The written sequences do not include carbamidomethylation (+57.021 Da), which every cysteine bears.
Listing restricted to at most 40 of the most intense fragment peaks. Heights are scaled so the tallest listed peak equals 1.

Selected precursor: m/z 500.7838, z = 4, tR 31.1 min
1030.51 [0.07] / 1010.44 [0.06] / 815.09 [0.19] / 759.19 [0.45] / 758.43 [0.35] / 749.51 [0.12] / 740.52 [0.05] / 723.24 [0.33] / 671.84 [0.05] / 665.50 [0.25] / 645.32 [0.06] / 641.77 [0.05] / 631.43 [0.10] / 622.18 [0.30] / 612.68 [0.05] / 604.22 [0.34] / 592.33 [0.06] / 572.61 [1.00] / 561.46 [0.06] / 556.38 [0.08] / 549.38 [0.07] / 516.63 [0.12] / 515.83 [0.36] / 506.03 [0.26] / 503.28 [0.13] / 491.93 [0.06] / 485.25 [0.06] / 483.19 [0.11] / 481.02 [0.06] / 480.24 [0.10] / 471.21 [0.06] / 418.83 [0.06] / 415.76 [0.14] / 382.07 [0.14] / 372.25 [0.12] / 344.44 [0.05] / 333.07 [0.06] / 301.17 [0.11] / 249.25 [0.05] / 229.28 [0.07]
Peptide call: TAQAIADSVLAEAKKAVSAR, probability 0.99
PTMs: none | Formula: C85H150N26O29 | Precursor mass error: -0.1 ppm | Intensity explained: 69% | Backbone bonds with an ion: 13 of 19 | Protein match: Protein disulfide-isomerase A6 homolog (pdi-6, Q11067) | Taxon: Caenorhabditis elegans | Neutral mass: 1999.106 Da | Residues whose order the peaks leave open: T1-Q3, A13-K14, A16-V17, S18-R20
Peak labels:
- 333.07: y(3) +SAR
- 503.28: y(5) +AV
- 631.43: y(6) +K
- 415.76: y(8) 2+ +AK
- 480.24: y(9) 2+ +E
- 1030.51: y(10) +A
- 515.83: y(10) 2+
- 572.61: y(11) 2+ +L
- 382.07: y(11) 3+
- 622.18: y(12) 2+ +V
- 665.50: y(13) 2+ +S
- 723.24: y(14) 2+ +D
- 506.03: y(15) 3+ +A
- 815.09: y(16) 2+ +I
- 301.17: b(3) +TAQ
- 372.25: b(4) +A
- 485.25: b(5) +I
- 556.38: b(6) +A
- 749.51: b(15) 2+ or y(15)-H2O 2+
- 758.43: b(8) or y(15) 2+

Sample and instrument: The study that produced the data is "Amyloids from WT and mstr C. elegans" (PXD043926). Biological source: Caenorhabditis elegans. Sample details: strain: N2; genotype: wild type; material: whole worms; time: young adult; extract: amyloid enrichment (water-recovered, NaCl-precipitated insoluble fraction). Digestion protease: trypsin. Acquisition: HCD on Orbitrap Fusion Lumos. MS2 resolution: low (0.5 m/z tolerance).